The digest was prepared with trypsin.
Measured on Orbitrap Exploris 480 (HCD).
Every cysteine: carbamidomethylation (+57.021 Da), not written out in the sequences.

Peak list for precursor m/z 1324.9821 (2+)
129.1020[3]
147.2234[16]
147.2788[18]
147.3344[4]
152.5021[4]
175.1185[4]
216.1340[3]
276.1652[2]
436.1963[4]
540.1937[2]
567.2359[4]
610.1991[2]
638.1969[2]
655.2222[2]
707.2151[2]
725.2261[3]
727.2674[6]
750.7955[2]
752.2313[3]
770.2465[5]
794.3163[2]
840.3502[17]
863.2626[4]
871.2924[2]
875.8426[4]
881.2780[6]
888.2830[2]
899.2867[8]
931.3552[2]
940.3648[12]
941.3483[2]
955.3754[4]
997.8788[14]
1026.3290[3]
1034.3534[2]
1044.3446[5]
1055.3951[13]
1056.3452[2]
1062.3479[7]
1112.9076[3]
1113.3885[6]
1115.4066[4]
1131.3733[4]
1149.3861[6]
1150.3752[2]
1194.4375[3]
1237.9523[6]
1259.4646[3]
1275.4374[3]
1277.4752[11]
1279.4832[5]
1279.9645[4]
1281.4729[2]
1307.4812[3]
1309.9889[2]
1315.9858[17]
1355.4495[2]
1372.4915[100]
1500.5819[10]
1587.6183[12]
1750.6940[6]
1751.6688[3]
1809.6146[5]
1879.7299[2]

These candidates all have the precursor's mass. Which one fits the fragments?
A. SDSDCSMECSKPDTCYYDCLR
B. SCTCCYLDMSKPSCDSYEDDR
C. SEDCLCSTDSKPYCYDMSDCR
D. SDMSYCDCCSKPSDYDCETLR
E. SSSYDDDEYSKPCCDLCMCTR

E = SSSYDDDEYSKPCCDLCMCTR. The number of matched b and y ions is 3 for A, 3 for B, 3 for C, 3 for D and 31 for E.

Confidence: high
Fragment annotation: [(1372.4915, "y10"), (840.3502, "y6"), (1315.9858, "parent-H2O(2+)"), (997.8788, "y15(2+)"), (1055.3951, "y16(2+)"), (1587.6183, "y12"), (940.3648, "y14(2+)"), (1277.4752, "b11"), (1500.5819, "y11"), (899.2867, "b8"), (1062.3479, "b9"), (881.2780, "b8-H2O"), (727.2674, "y5"), (1750.6940, "y13"), (1149.3861, "b10"), (1809.6146, "b15"), (770.2465, "b7"), (1044.3446, "b9-H2O"), (875.8426, "y13(2+)"), (175.1185, "y1"), (436.1963, "y3"), (1131.3733, "b10-H2O"), (1115.4066, "y8"), (567.2359, "y4"), (955.3754, "y7"), (1275.4374, "y9"), (1112.9076, "y17(2+)"), (1194.4375, "y18(2+)"), (1259.4646, "b11-H2O"), (216.1340, "int. SK"), (752.2313, "b7-H2O"), (1034.3534, "a9"), (276.1652, "y2"), (655.2222, "b6"), (1281.4729, "y20(2+)"), (750.7955, "y11(2+)"), (794.3163, "y12(2+)"), (1879.7299, "y14"), (931.3552, "y14-H2O(2+)"), (1355.4495, "y10-NH3"), (871.2924, "a8"), (540.1937, "b5")]